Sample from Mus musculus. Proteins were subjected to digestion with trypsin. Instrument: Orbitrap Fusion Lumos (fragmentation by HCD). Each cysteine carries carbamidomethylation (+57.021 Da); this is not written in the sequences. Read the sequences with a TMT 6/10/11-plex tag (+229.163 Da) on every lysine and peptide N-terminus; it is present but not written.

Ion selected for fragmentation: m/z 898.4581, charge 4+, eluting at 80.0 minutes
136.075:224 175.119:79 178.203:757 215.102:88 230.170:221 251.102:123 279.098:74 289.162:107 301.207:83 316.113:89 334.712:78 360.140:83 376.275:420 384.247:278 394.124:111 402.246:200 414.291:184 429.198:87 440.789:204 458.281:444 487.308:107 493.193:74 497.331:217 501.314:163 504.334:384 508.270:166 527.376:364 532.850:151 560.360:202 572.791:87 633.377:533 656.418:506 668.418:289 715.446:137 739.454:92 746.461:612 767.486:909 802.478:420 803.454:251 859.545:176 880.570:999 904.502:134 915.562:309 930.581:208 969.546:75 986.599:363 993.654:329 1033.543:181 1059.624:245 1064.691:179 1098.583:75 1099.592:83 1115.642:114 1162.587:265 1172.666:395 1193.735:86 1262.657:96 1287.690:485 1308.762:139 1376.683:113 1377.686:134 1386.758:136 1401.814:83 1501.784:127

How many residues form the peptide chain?
27 residues long.

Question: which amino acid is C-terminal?
That is lysine (K).

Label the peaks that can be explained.
376.275: y1, 504.334: y2, 633.377: y3, 746.461: y4, 859.545: y5, 930.581: y6, 1059.624: y7, 1401.814: y10, 301.207: b1, 414.291: b2, 527.376: b3, 656.418: b4, 803.454: b5, 904.502: b6, 1033.543: b7, 1162.587: b8, 1376.683: b10, 487.308: y2-NH3, 739.454: b5-CH4SO, 969.546: b7-CH4SO, 1098.583: b8-CH4SO, 360.140: int. TEE, 394.124: int. DYD, 493.193: int. VDYD, 136.075: imm. Y, 230.170: cleaved tag, 1099.592: b8-CH4SO iso1, 1377.686: b10 iso1

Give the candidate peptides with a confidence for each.
1. ALLEM(ox)TEEVDYDVDSYATQLEAILEQK (0.99)

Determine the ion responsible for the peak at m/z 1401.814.
m/z 1401.814 is labelled y10, which refers to the last 10 residues (TQLEAILEQK), charge 1+.